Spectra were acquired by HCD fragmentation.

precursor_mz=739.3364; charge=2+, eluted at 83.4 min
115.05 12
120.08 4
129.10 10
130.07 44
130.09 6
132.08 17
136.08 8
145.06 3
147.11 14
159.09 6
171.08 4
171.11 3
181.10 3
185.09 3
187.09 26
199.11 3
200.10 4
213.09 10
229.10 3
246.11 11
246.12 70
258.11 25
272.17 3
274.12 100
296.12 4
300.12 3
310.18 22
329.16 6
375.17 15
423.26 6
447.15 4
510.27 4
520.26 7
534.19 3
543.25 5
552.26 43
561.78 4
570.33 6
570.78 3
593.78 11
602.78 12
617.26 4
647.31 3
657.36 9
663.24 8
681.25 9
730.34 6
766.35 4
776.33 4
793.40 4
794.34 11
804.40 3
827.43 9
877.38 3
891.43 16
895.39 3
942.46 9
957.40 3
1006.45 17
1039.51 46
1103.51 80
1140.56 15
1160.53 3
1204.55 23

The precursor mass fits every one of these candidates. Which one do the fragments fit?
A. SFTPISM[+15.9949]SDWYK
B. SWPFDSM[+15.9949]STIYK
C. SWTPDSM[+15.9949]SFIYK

SWTPDSM[+15.9949]SFIYK (C).

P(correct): 99%
Fragment annotation:
147.11	y1
310.18	y2
423.26	y3
570.33	y4
657.36	y5
804.40	y6
891.43	y7
1006.45	y8
1103.51	y9
552.26	y9^2
1204.55	y10
602.78	y10^2
274.12	b2
375.17	b3
129.10	y1-18
130.09	y1-17
827.43	y7-64
942.46	y8-64
1039.51	y9-64
520.26	y9-64^2
543.25	y9-18^2
1140.56	y10-64
570.78	y10-64^2
593.78	y10-18^2
246.12	a2
171.11	int. TP-28
181.10	int. TP-18
185.09	int. PD-28
199.11	int. TP
213.09	int. PD
300.12	int. PDS
447.15	int. PDSM[+15.9949]
534.19	int. PDSM[+15.9949]S
681.25	int. PDSM[+15.9949]SF
120.08	Imm-F
136.08	Imm-Y
159.09	Imm-W